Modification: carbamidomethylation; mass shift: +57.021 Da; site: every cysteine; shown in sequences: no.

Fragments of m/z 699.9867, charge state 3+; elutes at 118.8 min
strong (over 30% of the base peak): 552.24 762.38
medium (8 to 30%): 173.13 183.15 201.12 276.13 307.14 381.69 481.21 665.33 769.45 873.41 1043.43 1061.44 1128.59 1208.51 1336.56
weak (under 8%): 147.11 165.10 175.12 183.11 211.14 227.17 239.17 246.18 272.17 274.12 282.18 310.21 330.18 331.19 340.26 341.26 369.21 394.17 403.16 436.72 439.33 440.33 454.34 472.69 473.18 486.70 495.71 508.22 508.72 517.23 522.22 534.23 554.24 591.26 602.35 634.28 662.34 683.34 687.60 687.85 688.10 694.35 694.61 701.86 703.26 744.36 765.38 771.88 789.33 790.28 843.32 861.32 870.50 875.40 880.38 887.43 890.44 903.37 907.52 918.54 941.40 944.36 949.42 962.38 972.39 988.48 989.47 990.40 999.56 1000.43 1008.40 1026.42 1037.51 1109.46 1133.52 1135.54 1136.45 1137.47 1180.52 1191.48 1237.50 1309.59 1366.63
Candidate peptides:
1. VTFCSHGNSAFQPIASSCK: 0.99
Formula: C89H136N26O29S2
Calculated mass: 2096.9408 Da
Mass error: -1.2 ppm
Backbone bonds with an ion: 15 of 18
Protein's organism: Homo sapiens
Precursor neutral mass: 2096.938 Da
Order not shown by the fragments: V1-T2, F3-C4, S5-H6
Peak identities: [(147.11, "y1"), (173.13, "a2"), (183.11, "b2-H2O"), (183.15, "internal PI-CO"), (201.12, "b2"), (211.14, "internal PI"), (276.13, "internal FQ"), (282.18, "internal PIA"), (307.14, "y2"), (330.18, "b3-H2O"), (369.21, "internal PIAS"), (381.69, "y7++"), (394.17, "y3"), (436.72, "y8-H2O++"), (481.21, "y4"), (486.70, "b9-H2O++"), (495.71, "b9++"), (508.22, "b4"), (522.22, "b10-H2O++"), (534.23, "y5-H2O"), (552.24, "y5"), (665.33, "y6"), (744.36, "y7-H2O"), (762.38, "y7"), (789.33, "b7"), (873.41, "y8-NH3"), (890.44, "y8"), (903.37, "b8"), (949.42, "y17++"), (972.39, "b9-H2O"), (990.40, "b9"), (1037.51, "y9"), (1043.43, "b10-H2O"), (1061.44, "b10"), (1180.52, "a11"), (1191.48, "b11-NH3"), (1208.51, "b11"), (1336.56, "b12"), (1366.63, "y13")]

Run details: The sample originates from Homo sapiens. Experimental condition: strain: K562; treatment: none (nuclear proteome); extract: nuclear extract, FASP digest; method: label-free, SAX fractionation; fraction: SAX pH 11. Enzyme used for proteolysis: trypsin. Precursor fragmentation: HCD.